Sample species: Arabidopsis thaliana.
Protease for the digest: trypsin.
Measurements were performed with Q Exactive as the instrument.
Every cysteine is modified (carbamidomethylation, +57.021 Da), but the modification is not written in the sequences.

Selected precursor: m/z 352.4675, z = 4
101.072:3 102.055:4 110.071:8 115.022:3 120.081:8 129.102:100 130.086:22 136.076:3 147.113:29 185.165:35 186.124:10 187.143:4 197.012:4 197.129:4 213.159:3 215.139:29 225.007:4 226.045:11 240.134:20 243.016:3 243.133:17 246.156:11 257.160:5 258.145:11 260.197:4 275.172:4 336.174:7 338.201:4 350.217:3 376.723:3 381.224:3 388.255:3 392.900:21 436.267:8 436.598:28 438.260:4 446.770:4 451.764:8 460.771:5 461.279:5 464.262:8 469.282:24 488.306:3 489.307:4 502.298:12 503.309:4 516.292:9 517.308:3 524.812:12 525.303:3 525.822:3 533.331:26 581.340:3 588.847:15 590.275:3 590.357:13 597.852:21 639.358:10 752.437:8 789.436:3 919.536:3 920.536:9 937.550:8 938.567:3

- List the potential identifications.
  VIEKGKLHNLQK 99%

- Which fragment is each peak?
  101.072 [Imm-Q]; 102.055 [Imm-E]; 110.071 [Imm-H]; 129.102 [y1-H2O]; 130.086 [y1-NH3]; 147.113 [y1]; 185.165 [a2]; 186.124 [int KG]; 213.159 [b2]; 215.139 [int IE-CO]; 243.133 [int IE]; 257.160 [y2-H2O]; 258.145 [y2-NH3]; 275.172 [y2]; 376.723 [y6++]; 388.255 [y3]; 436.267 [int GKLH]; 436.598 [y11+++]; 460.771 [y8-NH3++]; 469.282 [y8++]; 502.298 [y4]; 524.812 [y9-NH3++]; 533.331 [y9++]; 588.847 [y10-H2O++]; 597.852 [y10++]; 639.358 [y5]; 752.437 [y6]; 920.536 [y8-NH3]; 937.550 [y8]

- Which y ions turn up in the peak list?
  y1, y2, y3, y4, y5, y6, y8, y9, y10 and y11.